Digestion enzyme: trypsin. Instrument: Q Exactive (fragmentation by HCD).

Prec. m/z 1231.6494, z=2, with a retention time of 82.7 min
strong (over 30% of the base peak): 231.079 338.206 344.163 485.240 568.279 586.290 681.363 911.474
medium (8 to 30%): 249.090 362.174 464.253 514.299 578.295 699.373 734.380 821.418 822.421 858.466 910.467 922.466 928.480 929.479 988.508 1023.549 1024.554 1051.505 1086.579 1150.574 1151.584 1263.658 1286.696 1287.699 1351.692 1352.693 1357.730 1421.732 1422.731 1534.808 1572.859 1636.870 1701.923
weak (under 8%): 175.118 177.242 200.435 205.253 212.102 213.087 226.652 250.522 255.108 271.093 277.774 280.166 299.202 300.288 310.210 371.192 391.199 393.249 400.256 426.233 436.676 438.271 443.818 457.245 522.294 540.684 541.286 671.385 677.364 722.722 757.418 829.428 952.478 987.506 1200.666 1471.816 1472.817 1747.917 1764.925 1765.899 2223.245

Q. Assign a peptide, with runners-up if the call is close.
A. (-17.03)-QILM(+15.99)TLQTIASLVETSGVNGM(+15.99)LK
Assignment confidence: 99%

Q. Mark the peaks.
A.
m/z 231.079: int(M(+15.99)T-H2O)
m/z 249.090: int(M(+15.99)T)
m/z 310.210: a3+
m/z 338.206: b3+
m/z 344.163: int(LM(+15.99)T-H2O)
m/z 362.174: int(LM(+15.99)T)
m/z 400.256: y4-CH4SO+
m/z 457.245: a4+
m/z 464.253: y4+
m/z 485.240: b4+
m/z 514.299: y5-CH4SO+
m/z 522.294: b5-CH4SO+
m/z 568.279: b5-H2O+
m/z 578.295: y5+
m/z 586.290: b5+
m/z 677.364: y6+
m/z 681.363: b6-H2O+
m/z 699.373: b6+
m/z 734.380: y7+
m/z 757.418: y8-CH4SO+
m/z 821.418: y8+
m/z 822.421: y8+ M+1
m/z 858.466: y9-CH4SO+
m/z 910.467: b8-H2O+
m/z 922.466: y9+
m/z 928.480: b8+
m/z 987.506: y10-CH4SO+
m/z 1023.549: b9-H2O+
m/z 1051.505: y10+
m/z 1086.579: y11-CH4SO+
m/z 1150.574: y11+
m/z 1151.584: y11+ M+1
m/z 1263.658: y12+
m/z 1286.696: y13-CH4SO+
m/z 1287.699: y13-CH4SO+ M+1
m/z 1357.730: y14-CH4SO+
m/z 1421.732: y14+
m/z 1422.731: y14+ M+1
m/z 1534.808: y15+

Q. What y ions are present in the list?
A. y4, y5, y6, y7, y8, y9, y10, y11, y12, y14 and y15.

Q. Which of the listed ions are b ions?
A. b3, b4, b5, b6 and b8.

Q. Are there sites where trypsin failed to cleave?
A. No missed sites.

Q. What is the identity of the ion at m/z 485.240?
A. m/z 485.240 = b4+; the first 4 residues (QILM), charge 1+.